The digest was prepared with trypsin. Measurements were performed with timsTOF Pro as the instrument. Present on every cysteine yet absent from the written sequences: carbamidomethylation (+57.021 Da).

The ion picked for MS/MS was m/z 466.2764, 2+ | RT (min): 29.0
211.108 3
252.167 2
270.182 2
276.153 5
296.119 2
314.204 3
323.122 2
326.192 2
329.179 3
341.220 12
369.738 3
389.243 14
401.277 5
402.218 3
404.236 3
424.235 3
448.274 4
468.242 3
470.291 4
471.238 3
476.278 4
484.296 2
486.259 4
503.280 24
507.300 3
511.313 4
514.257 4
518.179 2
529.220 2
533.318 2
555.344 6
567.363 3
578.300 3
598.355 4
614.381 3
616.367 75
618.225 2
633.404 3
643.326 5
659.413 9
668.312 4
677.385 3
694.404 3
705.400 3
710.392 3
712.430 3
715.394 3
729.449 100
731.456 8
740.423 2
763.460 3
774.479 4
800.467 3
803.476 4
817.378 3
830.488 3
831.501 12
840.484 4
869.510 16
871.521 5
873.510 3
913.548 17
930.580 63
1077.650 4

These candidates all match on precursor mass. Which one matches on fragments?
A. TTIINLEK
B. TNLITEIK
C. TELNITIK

TTIINLEK, choice A. Series b and y, matched ions: 6 for A, 3 for B and 1 for C.

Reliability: 99%
Peaks accounted for:
276.153,y2 +EK
389.243,y3 +L
503.280,y4 +N
616.367,y5 +I
729.449,y6 +I
830.488,y7 +T
486.259,y4-NH3
598.355,y5-H2O
712.430,y6-NH3
341.220,int IIN